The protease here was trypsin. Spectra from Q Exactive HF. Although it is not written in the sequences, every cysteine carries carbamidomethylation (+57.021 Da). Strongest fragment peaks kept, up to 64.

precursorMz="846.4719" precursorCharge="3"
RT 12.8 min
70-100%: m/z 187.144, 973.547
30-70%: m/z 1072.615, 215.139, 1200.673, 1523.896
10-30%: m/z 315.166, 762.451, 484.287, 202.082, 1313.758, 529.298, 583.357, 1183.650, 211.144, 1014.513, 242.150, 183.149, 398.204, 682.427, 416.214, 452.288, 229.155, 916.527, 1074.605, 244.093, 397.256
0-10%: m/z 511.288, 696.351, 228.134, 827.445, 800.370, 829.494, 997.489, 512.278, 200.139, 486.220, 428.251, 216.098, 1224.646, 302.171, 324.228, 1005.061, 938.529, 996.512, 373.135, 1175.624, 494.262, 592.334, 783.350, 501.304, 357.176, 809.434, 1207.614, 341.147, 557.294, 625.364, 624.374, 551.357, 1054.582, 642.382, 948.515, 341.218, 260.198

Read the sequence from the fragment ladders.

With a charge of 3+, the precursor at m/z 846.4719 amounts to 2536.394 Da as a neutral molecule.

The y ions, taken from the C-terminus, build up from water plus a proton (19.018):
y2 260.198: +241.180 = maybe K + L/I; order not shown
y3 397.256: +137.058 = H
y4 484.287: +87.031 = S
y5 583.357: +99.070 = V
y6 682.427: +99.070 = V
y7 829.494: +147.067 = F
y8 916.527: +87.033 = S
y9 973.547: +57.020 = G
y10 1072.615: +99.068 = V
y11 1200.673: +128.058 = Q
y12 1313.758: +113.085 = L/I
y14 1523.896: +210.138 = maybe L/I + P; order not shown
Last y ion to whole peptide (MH+): 1013.51 = an open gap

b-ion series, N-terminus onward, starting at 1.007 (a proton):
b2 215.139: +214.132 = maybe L/I + T; order not shown
b3 302.171: +87.032 = S
b4 416.214: +114.043 = N
b5 529.298: +113.084 = L/I
b6 642.382: +113.084 = L/I
b 1014.513: +372.131 = an open gap
b 1224.646: +210.133 = maybe L/I + P; order not shown

That gives (214.132 Da)SNLL(372.131 Da)(210.133 Da)LQVGSFVVSH(241.180 Da); these steps do not settle the rest. L stands for leucine or isoleucine, which have the same mass.

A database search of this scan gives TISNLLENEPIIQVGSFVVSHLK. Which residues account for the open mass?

214.132 = TI (calculated 214.132)
372.131 = ENE (calculated 372.128)
210.133 = PI (calculated 210.137)
241.180 = LK (calculated 241.179)
Its calculated mass is 2536.390 Da, and the precursor gives 2536.394.

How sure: 99%
Interpreted peaks: 187.144 a2 | 973.547 y9 | 1072.615 y10 | 215.139 b2 | 1200.673 y11 | 1523.896 y14 | 315.166 internal ISN | 762.451 y14(2+) | 484.287 y4 | 202.082 internal SN | 1313.758 y12 | 529.298 b5 | 583.357 y5 | 1183.650 y11-NH3 | 211.144 internal PI | 1014.513 b9 | 242.150 internal IQ | 183.149 internal PI-CO | 398.204 b4-H2O | 682.427 y6 | 416.214 b4 | 452.288 internal PIIQ | 916.527 y8 | 244.093 internal EN | 397.256 y3 | 511.288 b5-H2O | 228.134 internal NL | 829.494 y7 | 997.489 b9-NH3 | 200.139 internal NL-CO | 486.220 internal LENE | 428.251 internal ISNL | 216.098 internal EN-CO | 1224.646 b11 | 302.171 b3 | 324.228 internal PII | 1005.061 y18(2+) | 373.135 internal ENE | 501.304 a5 | 357.176 internal LEN | 1207.614 b11-NH3 | 341.147 internal NEP | 624.374 b6-H2O | 551.357 internal PIIQV | 642.382 b6 | 948.515 y17(2+) | 341.218 internal NLL | 260.198 y2